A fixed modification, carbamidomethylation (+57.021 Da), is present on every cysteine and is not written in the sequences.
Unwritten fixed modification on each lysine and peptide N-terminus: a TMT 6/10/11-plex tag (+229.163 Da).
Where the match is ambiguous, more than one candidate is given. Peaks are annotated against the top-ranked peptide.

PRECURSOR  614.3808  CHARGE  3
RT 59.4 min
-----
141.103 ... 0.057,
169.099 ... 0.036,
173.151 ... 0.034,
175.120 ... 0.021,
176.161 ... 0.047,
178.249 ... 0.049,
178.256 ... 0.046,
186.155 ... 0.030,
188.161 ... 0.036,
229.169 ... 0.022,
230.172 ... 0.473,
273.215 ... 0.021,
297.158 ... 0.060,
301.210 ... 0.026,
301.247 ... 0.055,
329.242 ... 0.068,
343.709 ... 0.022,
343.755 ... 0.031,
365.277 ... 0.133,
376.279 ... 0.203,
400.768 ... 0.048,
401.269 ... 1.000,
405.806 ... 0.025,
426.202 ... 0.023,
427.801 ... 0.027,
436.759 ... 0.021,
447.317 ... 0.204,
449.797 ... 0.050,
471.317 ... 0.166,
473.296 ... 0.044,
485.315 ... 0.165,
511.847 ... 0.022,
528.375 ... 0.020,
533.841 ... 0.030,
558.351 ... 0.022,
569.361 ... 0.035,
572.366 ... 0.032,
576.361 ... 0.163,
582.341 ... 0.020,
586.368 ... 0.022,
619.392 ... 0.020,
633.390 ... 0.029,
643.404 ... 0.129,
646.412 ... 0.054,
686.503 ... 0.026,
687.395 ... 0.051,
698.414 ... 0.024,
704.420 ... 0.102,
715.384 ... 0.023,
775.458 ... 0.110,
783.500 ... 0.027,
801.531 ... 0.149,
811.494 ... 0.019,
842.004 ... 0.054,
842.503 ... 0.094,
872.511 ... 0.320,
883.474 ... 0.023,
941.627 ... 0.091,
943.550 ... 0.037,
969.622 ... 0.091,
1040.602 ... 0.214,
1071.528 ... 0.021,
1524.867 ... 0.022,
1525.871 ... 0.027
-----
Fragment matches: y1 +K = 376.28, y2 +A = 447.32, y3 +E = 576.36, y4 +Q = 704.42, y5 +A = 775.46, y6 +P = 872.51, y6^2+ = 436.76, y7 +A = 943.55, y8 +P = 1040.60, b1 +V = 329.24, b2 +K = 686.50, b2^2+ = 343.76, b3 +D = 801.53, b3^2+ = 401.27, b4^2+ +P = 449.80, b5 +A = 969.62, b5^2+ = 485.32, b6^2+ +P = 533.84, b7^2+ +A = 569.36, b8^2+ +Q = 633.39, y3-H2O = 558.35, y4-NH3 = 687.40, y4-H2O^2+ = 343.71, a1 = 301.25, a5 = 941.63, PA-CO internal = 141.10, PA internal = 169.10, PAQ internal = 297.16, PAQE internal = 426.20, KD internal = 473.30, whole tag = 230.17
Best hit: VKDPAPAQEAK (99%)
Mods: only the fixed ones; Formula: C74[13C]12H144N17[15N]3O23; Precursor error: +9.7 ppm; Explained intensity: 74%; Cleavages seen: 10 of 10; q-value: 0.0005; Source protein: Major membrane immunogen, membrane-anchored lipoprotein (Dhaf_1503, B8FP30); Taxon: Desulfitobacterium hafniense; Measured neutral mass: 1840.121 Da; Specificity: one end was not made by the enzyme; Residues the ladder does not order: none

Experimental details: Organism(s): Desulfitobacterium hafniense DCB-2. The sample: strain: DCB-2; material: cells; extract: OFF-Gel peptide fraction; fraction: 07. The enzyme used for digestion was trypsin. Spectra were acquired by HCD fragmentation; the instrument was Orbitrap Fusion Lumos.